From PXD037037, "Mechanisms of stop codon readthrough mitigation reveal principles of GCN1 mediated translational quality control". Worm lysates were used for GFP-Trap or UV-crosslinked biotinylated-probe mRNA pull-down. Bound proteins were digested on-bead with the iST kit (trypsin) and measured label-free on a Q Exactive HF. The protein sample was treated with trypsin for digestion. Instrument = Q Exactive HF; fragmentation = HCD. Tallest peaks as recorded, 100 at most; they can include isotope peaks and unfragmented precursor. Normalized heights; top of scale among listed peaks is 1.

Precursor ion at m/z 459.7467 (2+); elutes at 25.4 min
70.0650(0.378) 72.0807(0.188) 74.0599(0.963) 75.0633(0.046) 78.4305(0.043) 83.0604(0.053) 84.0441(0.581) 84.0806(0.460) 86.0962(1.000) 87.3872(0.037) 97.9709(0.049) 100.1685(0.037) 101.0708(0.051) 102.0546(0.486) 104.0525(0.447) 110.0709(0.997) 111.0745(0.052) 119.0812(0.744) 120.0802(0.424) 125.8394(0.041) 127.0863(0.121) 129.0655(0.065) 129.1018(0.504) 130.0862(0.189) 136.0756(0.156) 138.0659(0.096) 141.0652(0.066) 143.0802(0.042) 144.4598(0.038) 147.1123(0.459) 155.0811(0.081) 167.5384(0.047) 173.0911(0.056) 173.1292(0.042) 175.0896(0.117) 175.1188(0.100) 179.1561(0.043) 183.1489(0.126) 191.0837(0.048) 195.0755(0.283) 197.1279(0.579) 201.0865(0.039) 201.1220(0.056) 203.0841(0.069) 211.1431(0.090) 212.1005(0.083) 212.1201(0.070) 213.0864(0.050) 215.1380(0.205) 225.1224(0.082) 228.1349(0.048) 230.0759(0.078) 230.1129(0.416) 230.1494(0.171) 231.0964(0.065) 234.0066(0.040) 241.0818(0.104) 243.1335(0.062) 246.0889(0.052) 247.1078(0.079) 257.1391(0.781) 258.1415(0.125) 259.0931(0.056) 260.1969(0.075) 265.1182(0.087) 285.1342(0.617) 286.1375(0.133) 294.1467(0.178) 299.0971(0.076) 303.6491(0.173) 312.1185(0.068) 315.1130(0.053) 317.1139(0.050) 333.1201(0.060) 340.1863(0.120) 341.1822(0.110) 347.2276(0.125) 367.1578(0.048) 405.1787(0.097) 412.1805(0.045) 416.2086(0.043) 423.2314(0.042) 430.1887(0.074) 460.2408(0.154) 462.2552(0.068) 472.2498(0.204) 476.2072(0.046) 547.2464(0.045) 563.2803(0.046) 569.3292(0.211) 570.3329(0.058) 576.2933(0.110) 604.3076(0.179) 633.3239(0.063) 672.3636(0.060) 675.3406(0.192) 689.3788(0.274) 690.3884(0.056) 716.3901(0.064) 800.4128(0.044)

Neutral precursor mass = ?
Taking the proton mass 1.00728 off the m/z and then multiplying by 2 gives 917.479 Da.

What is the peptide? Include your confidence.
TQLNDSLK (0.99)

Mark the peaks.
mz,ion
74.0599,a1
75.0633,a1 iso1
84.0441,Imm-Q-NH3
84.0806,Imm-K-NH3
86.0962,Imm-L/I
101.0708,Imm-Q
129.1018,y1-H2O
130.0862,y1-NH3
147.1123,y1
212.1005,b2-H2O
213.0864,b2-NH3
230.1129,b2
260.1969,y2
347.2276,y3
430.1887,int LNDS
462.2552,y4
576.2933,y5
672.3636,y6-NH3
689.3788,y6
690.3884,y6 iso1
800.4128,y7-NH3

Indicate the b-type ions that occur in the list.
b2.